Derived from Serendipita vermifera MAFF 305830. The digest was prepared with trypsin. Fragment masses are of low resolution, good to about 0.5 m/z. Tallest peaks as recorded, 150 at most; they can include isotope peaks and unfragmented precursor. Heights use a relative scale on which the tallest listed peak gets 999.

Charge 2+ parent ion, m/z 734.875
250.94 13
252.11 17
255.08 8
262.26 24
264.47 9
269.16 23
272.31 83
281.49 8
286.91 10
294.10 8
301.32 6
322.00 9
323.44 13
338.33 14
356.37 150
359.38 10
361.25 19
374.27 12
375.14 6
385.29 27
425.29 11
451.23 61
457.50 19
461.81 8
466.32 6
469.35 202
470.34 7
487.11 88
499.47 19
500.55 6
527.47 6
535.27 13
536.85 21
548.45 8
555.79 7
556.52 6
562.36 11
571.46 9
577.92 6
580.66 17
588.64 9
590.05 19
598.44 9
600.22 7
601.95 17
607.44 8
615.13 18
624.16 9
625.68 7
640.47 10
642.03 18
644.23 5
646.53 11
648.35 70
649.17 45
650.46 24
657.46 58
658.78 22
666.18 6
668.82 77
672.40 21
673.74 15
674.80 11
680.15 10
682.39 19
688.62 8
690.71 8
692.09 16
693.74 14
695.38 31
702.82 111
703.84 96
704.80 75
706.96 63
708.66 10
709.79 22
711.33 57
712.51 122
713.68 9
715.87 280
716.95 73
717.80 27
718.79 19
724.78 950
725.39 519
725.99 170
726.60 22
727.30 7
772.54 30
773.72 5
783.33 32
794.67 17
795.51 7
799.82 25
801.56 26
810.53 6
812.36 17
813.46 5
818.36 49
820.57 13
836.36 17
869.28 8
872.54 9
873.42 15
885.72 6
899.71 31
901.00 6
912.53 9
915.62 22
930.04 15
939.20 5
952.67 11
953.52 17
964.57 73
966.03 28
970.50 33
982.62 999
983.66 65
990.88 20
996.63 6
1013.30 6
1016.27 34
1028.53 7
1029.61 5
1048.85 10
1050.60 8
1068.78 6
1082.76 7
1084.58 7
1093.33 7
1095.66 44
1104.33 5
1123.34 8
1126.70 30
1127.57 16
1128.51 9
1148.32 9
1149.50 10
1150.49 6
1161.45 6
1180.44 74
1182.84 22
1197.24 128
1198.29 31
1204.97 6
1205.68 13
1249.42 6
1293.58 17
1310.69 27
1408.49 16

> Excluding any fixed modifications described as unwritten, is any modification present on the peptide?
Yes, the peptide has carbamidomethylation on the N-terminus.

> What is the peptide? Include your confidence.
(cam)-DNSLPLDGTNLPR
Est. probability: 0.85
Other possibilities: another sequence or form, 0.15

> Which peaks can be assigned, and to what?
269.16 -> b2-H2O; 272.31 -> y2; 356.37 -> b3-H2O; 385.29 -> y3; 469.35 -> b4-H2O; 487.11 -> b4; 657.46 -> y6; 725.39 -> p-H2O^2+; 772.54 -> y7; 773.72 -> y7 isotope; 964.57 -> y9-H2O; 970.50 -> b9; 982.62 -> y9; 983.66 -> y9 isotope; 1095.66 -> y10; 1182.84 -> y11

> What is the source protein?
mannan endo-1,4-beta-mannosidase (M408DRAFT_325950, A0A0C3B8J9), residues 168 to 180.